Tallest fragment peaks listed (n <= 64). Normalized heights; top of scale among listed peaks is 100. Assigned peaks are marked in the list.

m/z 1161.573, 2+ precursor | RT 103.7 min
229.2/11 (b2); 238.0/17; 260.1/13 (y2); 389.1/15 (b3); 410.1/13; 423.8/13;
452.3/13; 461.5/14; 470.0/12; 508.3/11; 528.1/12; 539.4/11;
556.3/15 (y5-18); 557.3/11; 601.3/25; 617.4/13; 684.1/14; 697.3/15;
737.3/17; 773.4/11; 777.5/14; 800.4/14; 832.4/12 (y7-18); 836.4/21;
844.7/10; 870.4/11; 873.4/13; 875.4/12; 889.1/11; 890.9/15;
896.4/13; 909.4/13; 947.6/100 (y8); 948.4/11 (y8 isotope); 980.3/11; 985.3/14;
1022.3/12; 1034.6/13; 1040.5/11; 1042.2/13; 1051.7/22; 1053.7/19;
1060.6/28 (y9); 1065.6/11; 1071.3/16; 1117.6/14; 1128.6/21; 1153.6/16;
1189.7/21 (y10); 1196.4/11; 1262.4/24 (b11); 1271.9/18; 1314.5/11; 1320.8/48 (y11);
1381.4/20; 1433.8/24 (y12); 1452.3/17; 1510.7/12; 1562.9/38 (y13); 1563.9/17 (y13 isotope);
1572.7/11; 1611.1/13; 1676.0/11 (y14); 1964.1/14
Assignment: LDC[+57.0215]SGNLELMELPFELSNLK
Posterior probability: 0.99
Theoretical neutral mass: 2321.1283 Da | Cleavages seen: 10 of 19 | Protein: Leucine-rich repeat-containing protein 2 (LRRC2, Q9BYS8) | Residues: 195-214 | Organism: Homo sapiens | Measured neutral mass: 2321.131 Da | Residues the ladder does not order: L1-D2, S4-N6, P13-N18, L19-K20

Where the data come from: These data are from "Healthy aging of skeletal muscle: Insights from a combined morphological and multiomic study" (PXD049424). The analysed material came from Homo sapiens. Conditions of this sample: material: skeletal muscle biopsy; clinical group: healthy (no neuromuscular disorder); extract: whole tissue protein lysate, tryptic digest. Cleavage enzyme: trypsin. Fragmentation: HCD; instrument: Orbitrap Fusion Lumos. Fragment tolerance: 0.5 m/z.